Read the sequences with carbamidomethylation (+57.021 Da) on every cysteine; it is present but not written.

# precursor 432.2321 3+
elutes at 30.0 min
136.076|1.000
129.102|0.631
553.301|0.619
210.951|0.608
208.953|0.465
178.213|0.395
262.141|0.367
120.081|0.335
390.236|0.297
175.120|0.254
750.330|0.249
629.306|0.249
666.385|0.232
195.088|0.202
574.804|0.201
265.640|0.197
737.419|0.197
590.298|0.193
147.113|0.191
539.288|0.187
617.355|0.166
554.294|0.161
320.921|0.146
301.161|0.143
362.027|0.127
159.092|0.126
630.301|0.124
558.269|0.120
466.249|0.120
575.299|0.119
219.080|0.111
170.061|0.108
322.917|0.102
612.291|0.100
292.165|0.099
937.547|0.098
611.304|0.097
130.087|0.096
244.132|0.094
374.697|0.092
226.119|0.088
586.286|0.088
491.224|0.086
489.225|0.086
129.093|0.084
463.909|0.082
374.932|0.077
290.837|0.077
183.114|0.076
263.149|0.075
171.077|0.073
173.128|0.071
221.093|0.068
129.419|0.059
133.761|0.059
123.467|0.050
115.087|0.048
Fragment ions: y1 +K 147.113 | y2 +D 262.141 | y3 +K 390.236 | y4 +Y 553.301 | y5 +L 666.385 | y6 +A 737.419 | y8 +SL 937.547 | b2 +YG 221.093 | b5 +HSL 558.269 | b6 +A 629.306 | y1-H2O 129.102 | y1-NH3 130.087 | y2-H2O 244.132 | imm(Y) 136.076
Top hit: YGHSLALYKDK, probability 99%
Precursor mass error: +2.1 ppm
Explained intensity: 40%
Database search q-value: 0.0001

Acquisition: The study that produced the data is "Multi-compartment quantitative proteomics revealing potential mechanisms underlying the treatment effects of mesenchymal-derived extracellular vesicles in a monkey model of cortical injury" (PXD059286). Sample source (organism): Macaca mulatta. High Select depletion of abundant plasma proteins, detergent-cocktail extraction, precipitation and on-pellet trypsin digestion (SEPOD); nano-LC on 65 cm CSH C18 column, 180 min gradient, Orbitrap Fusion Lumos DDA, 240k MS1, HCD MS2 in Orbitrap. Conditions of this sample: material: depleted plasma; health: cortical injury of primary motor cortex; time: 14 days after injury (before second infusion). Proteins were digested with trypsin. Fragmentation: HCD; instrument: Orbitrap Fusion Lumos.